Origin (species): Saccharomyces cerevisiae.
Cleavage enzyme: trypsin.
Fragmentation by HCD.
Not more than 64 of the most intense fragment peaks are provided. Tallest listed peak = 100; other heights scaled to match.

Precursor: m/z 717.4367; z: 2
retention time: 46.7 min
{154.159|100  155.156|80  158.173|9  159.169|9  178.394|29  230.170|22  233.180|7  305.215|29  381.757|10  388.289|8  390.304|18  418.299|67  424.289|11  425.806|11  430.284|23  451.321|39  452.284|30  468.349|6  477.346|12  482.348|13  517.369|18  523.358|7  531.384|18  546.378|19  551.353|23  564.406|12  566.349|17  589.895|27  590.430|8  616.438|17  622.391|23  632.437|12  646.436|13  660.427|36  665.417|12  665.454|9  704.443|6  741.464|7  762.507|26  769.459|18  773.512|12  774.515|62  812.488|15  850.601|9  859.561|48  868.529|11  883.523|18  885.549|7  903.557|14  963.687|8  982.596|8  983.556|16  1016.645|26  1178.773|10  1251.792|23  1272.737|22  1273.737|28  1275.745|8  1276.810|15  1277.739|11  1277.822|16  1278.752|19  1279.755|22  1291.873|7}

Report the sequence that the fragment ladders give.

Given a precursor m/z of 717.4367 and a charge of 2+, the neutral mass equals 1432.859 Da.

y series | from C-terminus | start H2O + H+ (19.018):
y1 451.321: +432.303 = K(+304.21)
y2 566.349: +115.028 = D
y3 665.417: +99.068 = V
y4 812.488: +147.071 = F
y5 883.523: +71.035 = A
y6 982.596: +99.073 = V
Last y ion to MH+: 451.27 = F with the terminal +304.21

The b ladder begins at 1.007 (a proton) and is read from the N-terminus:
b1 452.284: +451.277 = F with the terminal +304.21
b2 551.353: +99.069 = V
b3 622.391: +71.038 = A
b4 769.459: +147.068 = F
b5 868.529: +99.070 = V
b6 983.556: +115.027 = D
The last b ion falls 432.30 short of MH+ minus water, which corresponds to K(+304.21)

Assigned peptide (+304.21)-FVAFVDK(+304.21), theoretical mass 1432.858 Da.

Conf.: very strong
Peak identities: y1 = 451.321; y2 = 566.349; y3 = 665.417; y4 = 812.488; y5 = 883.523; y6 = 982.596; b1 = 452.284; b2 = 551.353; b3 = 622.391; b4 = 769.459; b5 = 868.529; b6 = 983.556; a1 = 424.289; a2 = 523.358; a4 = 741.464; tag ion = 305.215